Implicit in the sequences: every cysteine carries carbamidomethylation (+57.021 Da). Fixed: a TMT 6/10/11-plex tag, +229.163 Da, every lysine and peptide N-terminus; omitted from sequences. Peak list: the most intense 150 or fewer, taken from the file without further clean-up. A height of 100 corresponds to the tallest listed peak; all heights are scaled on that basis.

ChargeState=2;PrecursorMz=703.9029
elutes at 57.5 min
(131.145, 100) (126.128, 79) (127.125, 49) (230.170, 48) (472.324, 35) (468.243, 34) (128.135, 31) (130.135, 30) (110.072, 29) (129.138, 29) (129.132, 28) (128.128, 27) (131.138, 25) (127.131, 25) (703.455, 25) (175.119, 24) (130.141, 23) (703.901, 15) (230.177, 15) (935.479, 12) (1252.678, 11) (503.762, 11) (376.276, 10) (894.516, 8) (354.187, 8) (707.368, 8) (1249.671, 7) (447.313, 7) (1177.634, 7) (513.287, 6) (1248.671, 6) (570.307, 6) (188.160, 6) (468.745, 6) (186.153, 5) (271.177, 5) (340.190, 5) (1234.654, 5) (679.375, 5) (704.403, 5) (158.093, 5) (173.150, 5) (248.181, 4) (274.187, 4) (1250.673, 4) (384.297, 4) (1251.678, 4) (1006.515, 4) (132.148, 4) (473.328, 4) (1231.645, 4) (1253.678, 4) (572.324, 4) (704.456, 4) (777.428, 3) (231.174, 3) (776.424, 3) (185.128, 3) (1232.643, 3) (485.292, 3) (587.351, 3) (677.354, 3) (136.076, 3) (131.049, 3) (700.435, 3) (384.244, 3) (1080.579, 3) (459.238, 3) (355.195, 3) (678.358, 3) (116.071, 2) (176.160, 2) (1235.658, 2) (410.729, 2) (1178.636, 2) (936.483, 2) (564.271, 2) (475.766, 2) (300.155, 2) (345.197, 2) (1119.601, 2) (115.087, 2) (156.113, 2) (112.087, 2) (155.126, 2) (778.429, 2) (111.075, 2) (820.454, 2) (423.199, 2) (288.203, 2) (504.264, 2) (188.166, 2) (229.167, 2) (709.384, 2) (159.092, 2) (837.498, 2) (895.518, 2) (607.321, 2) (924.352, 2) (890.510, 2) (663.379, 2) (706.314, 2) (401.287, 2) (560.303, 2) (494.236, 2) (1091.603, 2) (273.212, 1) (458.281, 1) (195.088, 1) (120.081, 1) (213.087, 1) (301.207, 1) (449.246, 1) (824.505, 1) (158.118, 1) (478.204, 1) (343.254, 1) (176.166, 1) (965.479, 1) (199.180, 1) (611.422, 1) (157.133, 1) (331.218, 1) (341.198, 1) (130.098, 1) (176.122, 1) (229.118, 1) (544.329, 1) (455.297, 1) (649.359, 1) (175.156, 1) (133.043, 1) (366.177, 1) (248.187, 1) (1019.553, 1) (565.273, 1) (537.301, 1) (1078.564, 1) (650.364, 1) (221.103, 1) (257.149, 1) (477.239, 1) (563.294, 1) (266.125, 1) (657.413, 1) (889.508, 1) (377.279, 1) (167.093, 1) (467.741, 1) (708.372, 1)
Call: PGEGHLDALLR, 99%
Modified residues: only the fixed ones
Elemental formula: C59[13C]4H104N17[15N]O18
Calculated monoisotopic mass: 1405.7881 Da
Precursor error: +2.3 ppm
Bonds covered: 10 of 10
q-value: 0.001
Protein: Puromycin-sensitive aminopeptidase (NPEPPS, P55786)
Organism: Homo sapiens
Observed mass: 1405.791 Da
Fragment ions: immonium H 110.072; immonium H M+1 111.075; immonium R-NH3 112.087; reporter 126.128; reporter 127.125; reporter 127.131; reporter 128.128; reporter 128.135; reporter 129.132; reporter 129.138; reporter 130.135; reporter 130.141; reporter 131.138; reporter 131.145; reporter M+1 132.148; int. AL-CO 157.133; y1-NH3+ 158.093; int. GH-CO 167.093; y1+ 175.119; y1+ M+1 176.122; int. AL 185.128; int. GH 195.088; int. LD 229.118; intact tag 230.170; intact tag M+1 231.174; y2-NH3+ 271.177; y2+ 288.203; int. LDA 300.155; b5++ 354.187; int. HLD 366.177; b2+ 384.244; y3+ 401.287; b6++ 410.729; int. GHLD 423.199; y4-NH3+ 455.297; b7-H2O++ 459.238; b7++ 468.243; b7++ M+1 468.745; y4+ 472.324; y4+ M+1 473.328; a3+ 485.292; b8++ 503.762; b8++ M+1 504.264; b3+ 513.287; b9++ 560.303; b4+ 570.307; y5+ 587.351; a5+ 679.375; y6+ 700.435; prec++ 703.901; prec++ M+1 704.403; b5+ 707.368; b5+ M+1 708.372; b6+ 820.454; y7+ 837.498; y8+ 894.516; y8+ M+1 895.518; b7+ 935.479; b7+ M+1 936.483; b8+ 1006.515; y10+ 1080.579; a9+ 1091.603; b9+ 1119.601

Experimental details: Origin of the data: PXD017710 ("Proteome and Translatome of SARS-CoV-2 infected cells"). Material from Homo sapiens was analysed. The sample: run type: fraction series; material: cells; fraction: 4. The digest was prepared with trypsin. The peptide ions were fragmented by HCD; the mass spectrometer was Q Exactive HF.